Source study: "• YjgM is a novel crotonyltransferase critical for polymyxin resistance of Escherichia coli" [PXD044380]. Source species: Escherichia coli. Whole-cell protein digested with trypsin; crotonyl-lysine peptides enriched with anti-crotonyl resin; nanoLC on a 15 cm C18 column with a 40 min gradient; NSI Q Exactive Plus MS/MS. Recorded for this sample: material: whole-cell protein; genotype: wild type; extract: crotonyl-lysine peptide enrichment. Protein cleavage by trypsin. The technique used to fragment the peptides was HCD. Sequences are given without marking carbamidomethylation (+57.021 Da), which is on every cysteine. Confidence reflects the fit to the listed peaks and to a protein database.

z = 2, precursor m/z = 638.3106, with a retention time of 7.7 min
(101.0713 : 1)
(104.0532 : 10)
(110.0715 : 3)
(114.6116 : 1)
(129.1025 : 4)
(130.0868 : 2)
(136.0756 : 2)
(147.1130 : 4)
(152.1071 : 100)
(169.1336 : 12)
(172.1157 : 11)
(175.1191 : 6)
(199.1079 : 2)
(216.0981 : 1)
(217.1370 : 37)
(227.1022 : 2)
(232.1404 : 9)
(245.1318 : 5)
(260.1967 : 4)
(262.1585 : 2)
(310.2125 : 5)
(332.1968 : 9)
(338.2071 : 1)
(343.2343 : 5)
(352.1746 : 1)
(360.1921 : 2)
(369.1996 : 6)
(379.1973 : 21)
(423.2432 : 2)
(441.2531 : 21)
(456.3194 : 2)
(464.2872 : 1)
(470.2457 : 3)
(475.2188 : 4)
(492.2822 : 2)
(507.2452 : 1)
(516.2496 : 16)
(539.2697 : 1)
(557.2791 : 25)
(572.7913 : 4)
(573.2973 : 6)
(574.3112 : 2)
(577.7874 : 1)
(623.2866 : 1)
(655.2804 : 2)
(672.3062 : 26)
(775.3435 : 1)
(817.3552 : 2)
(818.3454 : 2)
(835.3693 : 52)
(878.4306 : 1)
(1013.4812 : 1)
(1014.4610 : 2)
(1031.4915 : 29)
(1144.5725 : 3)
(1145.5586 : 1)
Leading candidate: MLK[Crotonyl]YDSTHGR
Est. probability: 0.90
Modified residues: crotonylation on K3 | Precursor mass error: -0.9 ppm | Intensity explained: 60% | Cleavages seen: 9 of 9 | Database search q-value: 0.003 | Observed mass: 1274.607 Da | Specificity: one end was not made by the enzyme
Identified fragments: 175.1191 [y1], 232.1404 [y2], 369.1996 [y3], 470.2457 [y4], 557.2791 [y5], 672.3062 [y6], 835.3693 [y7], 1031.4915 [y8], 516.2496 [y8(2+)], 1144.5725 [y9], 572.7913 [y9(2+)], 245.1318 [b2], 441.2531 [b3], 352.1746 [y3-NH3], 539.2697 [y5-H2O], 655.2804 [y6-NH3], 817.3552 [y7-H2O], 818.3454 [y7-NH3], 1013.4812 [y8-H2O], 1014.4610 [y8-NH3], 507.2452 [y8-H2O(2+)], 423.2432 [b3-H2O], 217.1370 [a2], 310.2125 [int(LK[Crotonyl])], 332.1968 [int(K[Crotonyl]Y-CO)], 360.1921 [int(K[Crotonyl]Y)], 475.2188 [int(K[Crotonyl]YD)], 104.0532 [imm(M)], 110.0715 [imm(H)], 136.0756 [imm(Y)]